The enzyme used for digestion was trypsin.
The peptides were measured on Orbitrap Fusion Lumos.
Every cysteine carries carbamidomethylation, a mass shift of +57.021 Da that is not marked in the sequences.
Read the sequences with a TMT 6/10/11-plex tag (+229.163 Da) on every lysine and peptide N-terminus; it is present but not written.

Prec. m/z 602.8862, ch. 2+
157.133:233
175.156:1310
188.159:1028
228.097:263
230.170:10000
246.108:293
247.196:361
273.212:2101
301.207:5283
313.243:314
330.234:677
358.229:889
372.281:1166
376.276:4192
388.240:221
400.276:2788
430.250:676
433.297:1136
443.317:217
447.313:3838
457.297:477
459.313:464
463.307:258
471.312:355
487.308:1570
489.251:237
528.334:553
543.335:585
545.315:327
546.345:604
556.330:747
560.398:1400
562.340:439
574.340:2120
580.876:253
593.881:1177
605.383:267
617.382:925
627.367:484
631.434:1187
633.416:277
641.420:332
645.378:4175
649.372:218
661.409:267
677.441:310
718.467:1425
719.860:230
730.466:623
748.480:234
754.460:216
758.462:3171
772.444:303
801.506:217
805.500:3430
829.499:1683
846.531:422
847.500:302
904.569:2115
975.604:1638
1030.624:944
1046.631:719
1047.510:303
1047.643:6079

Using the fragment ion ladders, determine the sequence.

The uncharged mass of the precursor at m/z 602.8862 (2+) is 1203.758 Da.

y series read C-terminus first; origin at water plus a proton (19.018):
y1 376.276: +357.258 = K(+229.16)
y2 447.313: +71.037 = A
y3 560.398: +113.085 = L/I
y4 631.434: +71.036 = A
y5 718.467: +87.033 = S
y6 805.500: +87.033 = S
y7 904.569: +99.069 = V
Between the last y ion and the whole peptide (MH+): 300.20 = A with the terminal +229.16

b series | from N-terminus | start H+ (1.007):
b1 301.207: +300.200 = A with the terminal +229.16
b2 400.276: +99.069 = V
b3 487.308: +87.032 = S
b4 574.340: +87.032 = S
b5 645.378: +71.038 = A
b6 758.462: +113.084 = L/I
b7 829.499: +71.037 = A
Whole peptide (MH+, less water) minus the last b ion: 357.26 = K(+229.16)

The peptide matched here is AVSSAIAK; its mass is calculated as 1203.759 Da. Telling L from I takes more than these masses.

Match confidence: 99%
Assigned peaks:
mz,ion
228.097,SSA-H2O internal
230.170,cleaved tag
246.108,SSA internal
273.212,a1
301.207,b1
372.281,a2
376.276,y1
400.276,b2
447.313,y2
459.313,a3
487.308,b3
546.345,a4
556.330,b4-H2O
560.398,y3
574.340,b4
593.881,precursor-H2O^2
617.382,a5
627.367,b5-H2O
631.434,y4
645.378,b5
718.467,y5
730.466,a6
758.462,b6
801.506,a7
805.500,y6
829.499,b7
904.569,y7